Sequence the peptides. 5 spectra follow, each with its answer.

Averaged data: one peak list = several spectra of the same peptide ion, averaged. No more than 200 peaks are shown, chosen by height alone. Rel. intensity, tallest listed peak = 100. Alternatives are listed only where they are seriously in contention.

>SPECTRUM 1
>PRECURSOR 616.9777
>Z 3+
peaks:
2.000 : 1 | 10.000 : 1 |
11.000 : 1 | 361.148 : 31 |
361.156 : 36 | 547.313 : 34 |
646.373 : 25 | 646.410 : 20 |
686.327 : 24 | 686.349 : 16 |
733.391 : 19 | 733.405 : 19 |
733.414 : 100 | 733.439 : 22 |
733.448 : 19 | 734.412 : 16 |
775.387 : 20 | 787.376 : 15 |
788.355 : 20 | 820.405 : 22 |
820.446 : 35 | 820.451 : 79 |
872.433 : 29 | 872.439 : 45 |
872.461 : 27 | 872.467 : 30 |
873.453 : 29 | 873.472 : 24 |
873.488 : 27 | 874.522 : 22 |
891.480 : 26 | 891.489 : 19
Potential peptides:
  IQDDTLTGNASSVDIATK | 90%
Molecular formula: C76H129N21O32
Fragment matches: y8 (820.446); y5 (547.313); y9-H2O (873.453); y9 (891.480); y6 (646.373); b6 (686.327); y7 (733.405); b7 (787.376)

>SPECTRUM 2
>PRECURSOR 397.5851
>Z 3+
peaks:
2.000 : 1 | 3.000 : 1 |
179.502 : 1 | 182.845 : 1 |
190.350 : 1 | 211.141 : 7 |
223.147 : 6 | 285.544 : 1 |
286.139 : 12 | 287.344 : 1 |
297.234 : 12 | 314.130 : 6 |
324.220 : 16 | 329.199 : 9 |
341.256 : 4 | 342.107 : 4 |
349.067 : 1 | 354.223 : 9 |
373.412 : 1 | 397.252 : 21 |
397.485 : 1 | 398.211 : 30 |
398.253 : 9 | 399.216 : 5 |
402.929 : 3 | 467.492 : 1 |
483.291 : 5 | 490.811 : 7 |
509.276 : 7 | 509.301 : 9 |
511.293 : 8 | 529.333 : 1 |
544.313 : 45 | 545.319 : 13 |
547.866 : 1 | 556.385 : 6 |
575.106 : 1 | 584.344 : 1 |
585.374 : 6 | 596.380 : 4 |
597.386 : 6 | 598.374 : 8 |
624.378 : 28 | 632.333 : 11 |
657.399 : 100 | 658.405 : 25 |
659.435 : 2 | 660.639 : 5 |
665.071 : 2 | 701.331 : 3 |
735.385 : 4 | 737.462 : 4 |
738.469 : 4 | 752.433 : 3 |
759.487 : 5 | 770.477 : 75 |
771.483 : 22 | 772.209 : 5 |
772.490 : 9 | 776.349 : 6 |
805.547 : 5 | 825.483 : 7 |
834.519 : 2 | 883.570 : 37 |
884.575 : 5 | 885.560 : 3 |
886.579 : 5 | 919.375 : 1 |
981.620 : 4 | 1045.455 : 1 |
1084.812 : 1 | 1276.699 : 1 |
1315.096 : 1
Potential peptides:
  HIFILIGLHK | 90%
Molecular formula: C59H95N15O11
Fragment matches: b5 (624.378); b4 (511.293); a2 (223.147); b6 (737.462)

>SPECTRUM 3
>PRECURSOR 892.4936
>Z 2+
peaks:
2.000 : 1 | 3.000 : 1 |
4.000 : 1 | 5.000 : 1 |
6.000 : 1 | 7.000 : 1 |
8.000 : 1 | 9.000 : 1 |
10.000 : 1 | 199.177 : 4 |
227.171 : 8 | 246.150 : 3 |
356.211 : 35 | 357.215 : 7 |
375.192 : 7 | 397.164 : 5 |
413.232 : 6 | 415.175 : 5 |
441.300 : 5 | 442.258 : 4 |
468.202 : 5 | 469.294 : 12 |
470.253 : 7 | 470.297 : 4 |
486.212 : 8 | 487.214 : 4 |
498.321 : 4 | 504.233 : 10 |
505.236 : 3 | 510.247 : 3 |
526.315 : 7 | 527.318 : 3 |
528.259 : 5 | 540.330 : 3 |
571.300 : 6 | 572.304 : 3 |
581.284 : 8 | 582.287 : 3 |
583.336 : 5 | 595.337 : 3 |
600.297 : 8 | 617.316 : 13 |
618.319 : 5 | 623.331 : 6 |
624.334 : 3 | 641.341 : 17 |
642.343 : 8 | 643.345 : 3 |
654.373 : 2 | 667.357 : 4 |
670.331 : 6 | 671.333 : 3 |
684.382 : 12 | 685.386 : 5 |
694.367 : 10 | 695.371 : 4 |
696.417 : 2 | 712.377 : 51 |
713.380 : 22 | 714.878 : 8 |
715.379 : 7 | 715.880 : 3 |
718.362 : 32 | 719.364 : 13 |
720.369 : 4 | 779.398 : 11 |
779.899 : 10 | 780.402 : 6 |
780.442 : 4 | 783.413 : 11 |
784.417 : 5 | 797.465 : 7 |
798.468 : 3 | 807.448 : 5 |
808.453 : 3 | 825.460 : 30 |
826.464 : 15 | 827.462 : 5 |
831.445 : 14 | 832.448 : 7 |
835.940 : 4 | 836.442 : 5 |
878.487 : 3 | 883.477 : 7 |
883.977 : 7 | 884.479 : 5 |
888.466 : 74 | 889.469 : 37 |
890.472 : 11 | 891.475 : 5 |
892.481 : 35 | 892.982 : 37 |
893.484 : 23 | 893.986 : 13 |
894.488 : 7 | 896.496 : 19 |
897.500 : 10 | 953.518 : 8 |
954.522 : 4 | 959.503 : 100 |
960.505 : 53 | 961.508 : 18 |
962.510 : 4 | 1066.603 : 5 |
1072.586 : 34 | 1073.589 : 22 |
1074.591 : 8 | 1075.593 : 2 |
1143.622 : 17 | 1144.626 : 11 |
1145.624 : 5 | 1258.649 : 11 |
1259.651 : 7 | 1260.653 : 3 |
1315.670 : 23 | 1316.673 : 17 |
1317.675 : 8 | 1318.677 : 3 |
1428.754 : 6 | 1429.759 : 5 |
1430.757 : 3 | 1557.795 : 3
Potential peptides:
  ILELGDAIAGLTLEEAR | 99%
Molecular formula: C78H134N20O27
Fragment matches: y9 (959.503); y8 (888.466); y9 isotope (960.505); b7 (712.377); y8 isotope (889.469); precursor^2 isotope (892.982); precursor^2 (892.481); b3 (356.211); y10 (1072.586); y6 (718.362); b8 (825.460); precursor^2 2nd isotope (893.484); y13 (1315.670); b7 isotope (713.380); y10 isotope (1073.589); b9 (896.496); y9 2nd isotope (961.508); b6 (641.341); y13 isotope (1316.673); y11 (1143.622); b8 isotope (826.464); y7 (831.445); precursor^2 3rd isotope (893.986); y6 isotope (719.364); y5 (617.316); b4 (469.294); a7 (684.382); y11 isotope (1144.626); y15^2 (779.398); y8 2nd isotope (890.472); y12 (1258.649); b7-H2O (694.367); y4 (504.233); b9 isotope (897.500); y15^2 isotope (779.899); b2 (227.171); y14^2 (714.878); b6 isotope (642.343); y10 2nd isotope (1074.591); y5-NH3 (600.297); b10 (953.518); y13 2nd isotope (1317.675); b3 isotope (357.215); y14^2 isotope (715.379); precursor-H2O^2 (883.477); y12 isotope (1259.651); a8 (797.465); b5 (526.315); y3 (375.192); precursor-H2O^2 isotope (883.977); y7 isotope (832.448); y14 (1428.754); int(LELG) (413.232); b6-H2O (623.331); y15^2 2nd isotope (780.402); y14 isotope (1429.759); b8 2nd isotope (827.462); int(ELGD) (415.175); a4 (441.300); b11 (1066.603); a7 isotope (685.386); b8-H2O (807.448); y11 2nd isotope (1145.624); y5 isotope (618.319); y8 3rd isotope (891.475); precursor-H2O^2 2nd isotope (884.479); y16^2 isotope (836.442); y16^2 (835.940); b10 isotope (954.522); y9 3rd isotope (962.510); b7-H2O isotope (695.371); a2 (199.177); y6 2nd isotope (720.369); b4 isotope (470.297); a5 (498.321); a8 isotope (798.468); y14^2 2nd isotope (715.880); b5 isotope (527.318); b9-H2O (878.487); y12 2nd isotope (1260.653); b6-H2O isotope (624.334); y15 (1557.795); y4 isotope (505.236); y2 (246.150); b8-H2O isotope (808.453); y13 3rd isotope (1318.677); b6 2nd isotope (643.345); y14 2nd isotope (1430.757); y10 3rd isotope (1075.593)

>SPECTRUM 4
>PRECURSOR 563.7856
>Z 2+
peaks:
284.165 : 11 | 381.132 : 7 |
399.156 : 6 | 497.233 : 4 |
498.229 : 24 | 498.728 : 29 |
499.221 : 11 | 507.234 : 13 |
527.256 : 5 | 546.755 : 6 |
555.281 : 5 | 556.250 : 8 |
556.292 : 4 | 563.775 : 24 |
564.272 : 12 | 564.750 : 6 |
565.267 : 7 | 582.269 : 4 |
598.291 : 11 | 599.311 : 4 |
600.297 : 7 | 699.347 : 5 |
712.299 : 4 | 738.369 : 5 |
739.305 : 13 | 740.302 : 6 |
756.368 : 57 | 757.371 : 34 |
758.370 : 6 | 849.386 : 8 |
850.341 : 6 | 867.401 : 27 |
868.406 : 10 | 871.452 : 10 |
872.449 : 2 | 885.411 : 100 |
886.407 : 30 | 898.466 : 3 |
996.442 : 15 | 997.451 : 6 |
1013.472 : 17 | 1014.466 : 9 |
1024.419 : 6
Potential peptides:
  IQEGTAGWHK | 99%
Molecular formula: C50H75N15O15
Fragment matches: y8 (885.411); y7 (756.368); y7 isotope (757.371); y8 isotope (886.407); y9-NH3^2 (498.728); y8-H2O (867.401); y9-H2O^2 (498.229); precursor^2 (563.775); y9 (1013.472); y9-NH3 (996.442); y9^2 (507.234); precursor^2 isotope (564.272); y5 (598.291); y9-NH3^2 isotope (499.221); y2 (284.165); y8-H2O isotope (868.406); y9 isotope (1014.466); b6 (600.297); y7 2nd isotope (758.370); y9-NH3 isotope (997.451); y7-H2O (738.369); y6 (699.347); y4 (527.256); precursor-NH3^2 (555.281); b6-H2O (582.269)

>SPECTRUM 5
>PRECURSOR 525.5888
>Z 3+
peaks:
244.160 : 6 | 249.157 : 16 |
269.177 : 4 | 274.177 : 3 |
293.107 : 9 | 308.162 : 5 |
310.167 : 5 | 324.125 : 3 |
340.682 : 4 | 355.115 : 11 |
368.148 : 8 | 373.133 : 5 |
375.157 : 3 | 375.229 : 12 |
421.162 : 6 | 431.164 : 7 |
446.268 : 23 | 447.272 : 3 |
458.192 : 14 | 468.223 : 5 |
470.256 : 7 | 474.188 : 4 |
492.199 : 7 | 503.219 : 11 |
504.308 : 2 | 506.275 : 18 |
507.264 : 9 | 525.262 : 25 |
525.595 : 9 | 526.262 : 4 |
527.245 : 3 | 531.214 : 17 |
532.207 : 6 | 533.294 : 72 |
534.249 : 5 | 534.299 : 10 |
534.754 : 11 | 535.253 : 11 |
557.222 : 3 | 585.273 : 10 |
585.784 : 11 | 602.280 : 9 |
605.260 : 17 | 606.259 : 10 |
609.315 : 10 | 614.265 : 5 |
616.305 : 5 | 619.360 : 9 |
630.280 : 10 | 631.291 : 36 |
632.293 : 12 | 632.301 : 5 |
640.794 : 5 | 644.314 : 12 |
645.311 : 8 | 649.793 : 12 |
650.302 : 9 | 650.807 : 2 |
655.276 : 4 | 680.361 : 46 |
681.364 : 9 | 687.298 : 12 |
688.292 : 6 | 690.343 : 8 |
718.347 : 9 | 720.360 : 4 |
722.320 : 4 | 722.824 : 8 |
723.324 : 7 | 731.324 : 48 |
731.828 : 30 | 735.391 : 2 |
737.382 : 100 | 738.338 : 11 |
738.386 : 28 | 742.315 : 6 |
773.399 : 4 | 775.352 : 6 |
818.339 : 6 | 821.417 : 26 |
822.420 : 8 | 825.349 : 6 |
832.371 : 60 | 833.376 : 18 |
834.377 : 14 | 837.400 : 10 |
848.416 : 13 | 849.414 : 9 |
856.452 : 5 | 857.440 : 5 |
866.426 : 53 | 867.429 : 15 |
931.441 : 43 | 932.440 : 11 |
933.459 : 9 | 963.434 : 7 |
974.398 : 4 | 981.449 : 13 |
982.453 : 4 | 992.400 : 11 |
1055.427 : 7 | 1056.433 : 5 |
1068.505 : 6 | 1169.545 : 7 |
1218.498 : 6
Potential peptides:
  IYETHVGMSSPEPK | 99%
Molecular formula: C69H107N17O23S
Fragment matches: y8 (832.371); y13^2 (731.324); b8 (931.441); y13^2 isotope (731.828); y8 isotope (833.376); int(YETH) (531.214); a2 (249.157); y8 2nd isotope (834.377); y12^2 (649.793); b5 (644.314); y10^2 (534.754); b8 isotope (932.440); y10^2 isotope (535.253); y11^2 isotope (585.784); y11^2 (585.273); y12^2 isotope (650.302); b8 2nd isotope (933.459); b5 isotope (645.311); int(ETH) (368.148); y13-NH3^2 (722.824); y11 (1169.545); y4 (470.256); y13-NH3^2 isotope (723.324); y2 (244.160); y10 (1068.505); y7 (775.352); a5 (616.305); y12-H2O^2 (640.794); y13-H2O^2 (722.320); y12^2 2nd isotope (650.807)

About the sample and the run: The analysed material came from Zea mays. Fragmentation by CID.